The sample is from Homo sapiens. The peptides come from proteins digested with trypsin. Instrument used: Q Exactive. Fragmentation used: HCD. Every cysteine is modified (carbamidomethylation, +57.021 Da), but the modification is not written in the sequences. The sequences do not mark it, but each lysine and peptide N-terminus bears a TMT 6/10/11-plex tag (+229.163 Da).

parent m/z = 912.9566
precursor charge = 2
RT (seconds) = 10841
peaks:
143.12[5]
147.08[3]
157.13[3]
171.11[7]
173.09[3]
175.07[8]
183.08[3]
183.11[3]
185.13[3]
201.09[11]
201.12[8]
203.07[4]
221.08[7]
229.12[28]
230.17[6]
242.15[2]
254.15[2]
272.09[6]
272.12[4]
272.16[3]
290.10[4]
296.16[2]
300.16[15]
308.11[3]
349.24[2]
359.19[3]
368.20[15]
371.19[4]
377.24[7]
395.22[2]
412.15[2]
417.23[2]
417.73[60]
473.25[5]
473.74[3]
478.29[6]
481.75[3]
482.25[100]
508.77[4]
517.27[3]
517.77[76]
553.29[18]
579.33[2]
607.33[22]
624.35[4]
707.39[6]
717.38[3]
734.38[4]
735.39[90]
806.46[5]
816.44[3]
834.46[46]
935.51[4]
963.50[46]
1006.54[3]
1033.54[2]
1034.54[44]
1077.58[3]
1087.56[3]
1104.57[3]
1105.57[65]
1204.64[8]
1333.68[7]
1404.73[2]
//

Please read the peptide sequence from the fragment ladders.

The precursor is at m/z 912.9566, its charge is 2+, and its neutral mass is 1823.899 Da.

We read the b series from the N-terminus, starting from a proton (1.007):
b1 377.24: +376.23 = F with the terminal +229.16
b2 478.29: +101.05 = T
b3 607.33: +129.04 = E
b4 735.39: +128.06 = Q
b5 834.46: +99.07 = V
b6 963.50: +129.04 = E
b7 1034.54: +71.04 = A
b8 1105.57: +71.03 = A
b9 1204.64: +99.07 = V
b10 1333.68: +129.04 = E
b11 1404.73: +71.05 = A
From the last b ion to the whole peptide (MH+, less water): 402.17 = a stretch that the mass alone does not identify

From these steps alone: FTEQVEAAVEA[402.17].

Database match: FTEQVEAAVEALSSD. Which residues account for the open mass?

- LSSD: calculated 402.175, observed 402.17
Peptide mass: 1823.899 Da (calculated).

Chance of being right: 99%
Matched peaks:
- 143.12: internal-AV-28
- 147.08: internal-SS-28
- 157.13: internal-AL-28
- 171.11: internal-AV
- 173.09: internal-EA-28
- 175.07: internal-SS
- 183.08: internal-EA-18
- 183.11: internal-LS-18
- 185.13: internal-AL
- 201.09: internal-EA
- 201.12: internal-LS
- 203.07: y2-18
- 221.08: y2
- 229.12: internal-VE
- 230.17: whole tag
- 242.15: internal-AAV
- 254.15: internal-ALS-18
- 272.12: internal-EAA
- 272.16: internal-ALS
- 290.10: y3-18
- 300.16: internal-VEA
- 308.11: y3
- 349.24: a1
- 359.19: internal-ALSS
- 371.19: internal-VEAA
- 377.24: b1
- 478.29: b2
- 579.33: a3
- 607.33: b3
- 707.39: a4
- 717.38: b4-18
- 735.39: b4
- 806.46: a5
- 816.44: b5-18
- 834.46: b5
- 935.51: a6
- 963.50: b6
- 1006.54: a7
- 1034.54: b7
- 1077.58: a8
- 1087.56: b8-18
- 1105.57: b8
- 1204.64: b9
- 1333.68: b10
- 1404.73: b11